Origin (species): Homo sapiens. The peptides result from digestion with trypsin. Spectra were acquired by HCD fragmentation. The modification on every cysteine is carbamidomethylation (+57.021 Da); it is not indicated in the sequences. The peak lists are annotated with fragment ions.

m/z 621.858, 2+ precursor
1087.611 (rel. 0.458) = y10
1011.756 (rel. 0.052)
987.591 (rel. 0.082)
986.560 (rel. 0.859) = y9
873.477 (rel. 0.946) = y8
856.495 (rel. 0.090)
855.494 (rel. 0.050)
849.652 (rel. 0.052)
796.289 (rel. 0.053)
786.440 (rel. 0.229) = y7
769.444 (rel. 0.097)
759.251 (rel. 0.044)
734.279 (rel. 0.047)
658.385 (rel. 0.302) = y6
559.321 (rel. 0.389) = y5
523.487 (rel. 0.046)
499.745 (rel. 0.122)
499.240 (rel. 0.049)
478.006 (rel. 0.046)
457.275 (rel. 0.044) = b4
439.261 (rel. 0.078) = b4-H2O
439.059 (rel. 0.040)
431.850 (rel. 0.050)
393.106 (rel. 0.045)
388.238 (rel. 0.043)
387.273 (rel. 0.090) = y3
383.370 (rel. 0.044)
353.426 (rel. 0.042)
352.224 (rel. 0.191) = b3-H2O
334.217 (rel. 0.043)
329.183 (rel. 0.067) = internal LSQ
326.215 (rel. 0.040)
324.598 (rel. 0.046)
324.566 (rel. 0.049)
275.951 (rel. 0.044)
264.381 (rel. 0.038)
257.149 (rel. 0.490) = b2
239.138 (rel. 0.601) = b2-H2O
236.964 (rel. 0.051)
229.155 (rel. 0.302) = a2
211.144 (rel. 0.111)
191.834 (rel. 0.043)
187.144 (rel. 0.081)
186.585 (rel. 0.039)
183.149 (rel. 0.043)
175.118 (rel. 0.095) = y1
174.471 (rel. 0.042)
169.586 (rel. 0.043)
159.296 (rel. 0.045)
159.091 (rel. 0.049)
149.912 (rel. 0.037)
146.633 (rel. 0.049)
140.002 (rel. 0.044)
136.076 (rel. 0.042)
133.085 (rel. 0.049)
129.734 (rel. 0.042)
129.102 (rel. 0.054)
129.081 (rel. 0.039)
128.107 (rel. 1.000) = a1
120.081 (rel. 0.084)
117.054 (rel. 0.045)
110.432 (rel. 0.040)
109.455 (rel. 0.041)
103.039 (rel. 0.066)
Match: (ac)-ITLSQVGDVLR
Probability: 99%
PTMs: acetylation on the N-terminus
Chemical formula: C54H95N15O18
Calculated monoisotopic mass: 1241.6980 Da
Share of listed intensity explained: 71%
Backbone bonds with an ion: 8 of 10
Taxon: Homo sapiens
Stretches of unproven order: G7-D8, V9-L10